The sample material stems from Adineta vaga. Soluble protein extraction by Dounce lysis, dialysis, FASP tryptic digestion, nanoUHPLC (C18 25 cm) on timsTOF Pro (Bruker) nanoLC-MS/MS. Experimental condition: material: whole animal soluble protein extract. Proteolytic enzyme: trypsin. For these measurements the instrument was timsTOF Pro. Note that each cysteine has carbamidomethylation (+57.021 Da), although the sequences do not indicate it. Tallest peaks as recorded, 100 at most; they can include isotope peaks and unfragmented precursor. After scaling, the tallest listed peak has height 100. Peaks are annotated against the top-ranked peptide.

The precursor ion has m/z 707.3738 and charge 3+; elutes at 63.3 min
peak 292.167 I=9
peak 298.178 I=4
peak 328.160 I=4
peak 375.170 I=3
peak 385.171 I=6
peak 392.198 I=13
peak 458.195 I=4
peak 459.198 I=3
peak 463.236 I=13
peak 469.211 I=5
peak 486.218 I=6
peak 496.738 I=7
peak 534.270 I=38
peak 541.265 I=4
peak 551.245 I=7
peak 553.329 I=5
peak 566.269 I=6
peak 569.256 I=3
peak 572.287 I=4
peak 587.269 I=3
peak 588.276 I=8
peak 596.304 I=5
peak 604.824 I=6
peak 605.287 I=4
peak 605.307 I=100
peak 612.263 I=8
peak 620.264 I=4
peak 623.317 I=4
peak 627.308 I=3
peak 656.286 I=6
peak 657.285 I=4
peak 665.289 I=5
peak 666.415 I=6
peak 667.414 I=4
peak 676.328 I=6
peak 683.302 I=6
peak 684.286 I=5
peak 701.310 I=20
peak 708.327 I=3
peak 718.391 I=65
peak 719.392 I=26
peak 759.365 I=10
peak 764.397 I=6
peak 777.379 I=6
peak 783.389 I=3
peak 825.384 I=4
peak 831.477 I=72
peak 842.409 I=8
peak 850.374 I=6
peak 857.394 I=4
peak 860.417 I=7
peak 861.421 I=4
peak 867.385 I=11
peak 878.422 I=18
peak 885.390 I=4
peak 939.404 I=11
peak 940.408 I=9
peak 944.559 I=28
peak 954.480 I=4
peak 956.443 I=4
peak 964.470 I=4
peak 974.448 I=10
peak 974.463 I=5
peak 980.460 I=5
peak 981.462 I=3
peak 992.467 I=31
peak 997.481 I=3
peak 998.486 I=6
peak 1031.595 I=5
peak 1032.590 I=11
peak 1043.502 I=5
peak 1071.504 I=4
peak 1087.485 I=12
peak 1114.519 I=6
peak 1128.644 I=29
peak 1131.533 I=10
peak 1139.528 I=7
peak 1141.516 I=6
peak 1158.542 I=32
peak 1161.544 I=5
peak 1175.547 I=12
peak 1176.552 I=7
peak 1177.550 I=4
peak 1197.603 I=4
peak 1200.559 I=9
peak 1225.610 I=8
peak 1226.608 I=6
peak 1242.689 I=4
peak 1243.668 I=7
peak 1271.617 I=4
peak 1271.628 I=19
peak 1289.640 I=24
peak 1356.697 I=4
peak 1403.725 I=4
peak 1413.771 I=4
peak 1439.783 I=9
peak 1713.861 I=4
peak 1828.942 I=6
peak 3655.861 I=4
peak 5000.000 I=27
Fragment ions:
ion	m/z
y3	392.198
y4	463.236
y5	534.270
y6	605.307
y7	718.391
y8	831.477
y9	944.559
y10	1031.595
y11	1128.644
y12	1242.689
y18	1828.942
b2	292.167
b5	605.287
b6	676.328
b7	777.379
b8	878.422
b9	992.467
b9²⁺	496.738
b12	1289.640
y3-NH3	375.170
b7-H2O	759.365
b8-H2O	860.417
b9-H2O	974.463
b10-H2O	1071.504
b11-H2O	1158.542
b12-H2O	1271.628
a9	964.470
internal-PSL	298.178
internal-AAAN	328.160
internal-PTDA	385.171
internal-PTDAT	486.218
internal-PTDATT	587.269
y7 13C	719.392
b8-H2O 13C	861.421
Candidate: YKPTDATTNPSLILAAANMK - 99%
Chemical formula: C93H154N24O30S
Monoisotopic mass: 2119.0983 Da
Mass error: +0.6 ppm
Neutral mass: 2119.100 Da